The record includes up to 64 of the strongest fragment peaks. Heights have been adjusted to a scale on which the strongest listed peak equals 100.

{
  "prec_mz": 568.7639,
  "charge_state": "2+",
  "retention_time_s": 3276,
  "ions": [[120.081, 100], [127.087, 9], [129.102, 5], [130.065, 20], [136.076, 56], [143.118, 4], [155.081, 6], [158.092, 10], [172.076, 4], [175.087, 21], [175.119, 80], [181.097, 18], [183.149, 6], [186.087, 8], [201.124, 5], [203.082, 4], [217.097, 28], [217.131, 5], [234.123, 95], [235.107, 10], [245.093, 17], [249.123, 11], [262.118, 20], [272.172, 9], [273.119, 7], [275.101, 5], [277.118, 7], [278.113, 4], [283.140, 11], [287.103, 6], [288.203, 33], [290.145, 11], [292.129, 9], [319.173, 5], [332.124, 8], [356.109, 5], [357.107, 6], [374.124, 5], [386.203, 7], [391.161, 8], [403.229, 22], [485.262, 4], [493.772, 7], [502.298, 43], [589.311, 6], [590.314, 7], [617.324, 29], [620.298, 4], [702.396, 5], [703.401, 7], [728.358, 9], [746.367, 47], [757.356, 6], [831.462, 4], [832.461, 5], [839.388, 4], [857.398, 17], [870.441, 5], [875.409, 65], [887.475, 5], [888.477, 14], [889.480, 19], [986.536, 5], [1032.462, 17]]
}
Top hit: NFEEDVLDR - 0.99
Molecular formula: C48H73N13O19; Calculated mass: 1135.5146 Da; Precursor mass error: -1.2 ppm; Matched intensity: 58%; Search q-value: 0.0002; Protein's organism: Salpingoeca rosetta; Residues whose order the peaks leave open: N1-F2
Explained peaks: 120.081 is imm F | 158.092 is y(1)-17 | 175.119 is y(1) | 234.123 is a(2) | 245.093 is b(2)-17 | 249.123 is FE-28 internal | 262.118 is b(2) | 273.119 is y(2)-17 | 277.118 is FE internal | 290.145 is y(2) | 386.203 is y(3)-17 | 391.161 is b(3) | 403.229 is y(3) | 502.298 is y(4) | 617.324 is y(5) | 728.358 is y(6)-18 | 746.367 is y(6) | 857.398 is y(7)-18 | 875.409 is y(7)

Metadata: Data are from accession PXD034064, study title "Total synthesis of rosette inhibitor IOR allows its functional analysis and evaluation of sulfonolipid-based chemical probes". The sample was digested using trypsin.